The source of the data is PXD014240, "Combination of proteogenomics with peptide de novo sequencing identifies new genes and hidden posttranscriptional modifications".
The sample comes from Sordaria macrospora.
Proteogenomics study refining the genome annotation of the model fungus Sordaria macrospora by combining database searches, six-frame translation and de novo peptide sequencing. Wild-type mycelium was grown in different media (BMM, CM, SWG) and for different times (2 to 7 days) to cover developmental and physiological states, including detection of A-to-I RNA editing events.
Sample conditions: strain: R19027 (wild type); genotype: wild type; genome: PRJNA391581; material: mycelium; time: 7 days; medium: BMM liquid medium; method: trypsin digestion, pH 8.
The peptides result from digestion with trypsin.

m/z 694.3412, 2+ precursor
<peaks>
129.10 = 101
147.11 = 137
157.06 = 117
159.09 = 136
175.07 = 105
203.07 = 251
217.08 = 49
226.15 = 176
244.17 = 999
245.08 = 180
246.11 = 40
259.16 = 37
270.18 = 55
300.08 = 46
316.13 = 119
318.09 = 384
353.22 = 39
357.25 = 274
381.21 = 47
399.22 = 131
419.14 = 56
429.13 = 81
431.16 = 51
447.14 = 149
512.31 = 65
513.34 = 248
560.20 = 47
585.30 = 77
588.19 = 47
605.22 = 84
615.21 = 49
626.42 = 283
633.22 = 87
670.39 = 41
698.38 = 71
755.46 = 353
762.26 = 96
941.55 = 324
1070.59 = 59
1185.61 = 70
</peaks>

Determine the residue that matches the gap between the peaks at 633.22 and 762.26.
The residue matching the gap of 129.04 is glutamate (E), residue mass 129.04.

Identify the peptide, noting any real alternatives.
SDDEWEIGVIPK
How sure: 99%

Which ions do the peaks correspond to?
{"129.10": "y1-H2O", "147.11": "y1", "159.09": "imm. W", "175.07": "a2", "203.07": "b2", "217.08": "int. DE-CO", "226.15": "y2-H2O", "244.17": "y2", "245.08": "int. DE", "270.18": "int. IGV", "300.08": "b3-H2O", "316.13": "int. EW", "318.09": "b3", "357.25": "y3", "399.22": "int. EIGV", "419.14": "a4", "429.13": "b4-H2O", "431.16": "int. DEW", "447.14": "b4", "513.34": "y5", "560.20": "int. DEWE", "605.22": "a5", "615.21": "b5-H2O", "626.42": "y6", "633.22": "b5", "755.46": "y7", "762.26": "b6", "941.55": "y8", "1070.59": "y9", "1185.61": "y10"}

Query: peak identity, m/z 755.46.
m/z 755.46 is due to y7, that is, the last 7 residues (EIGVIPK), charge 1+.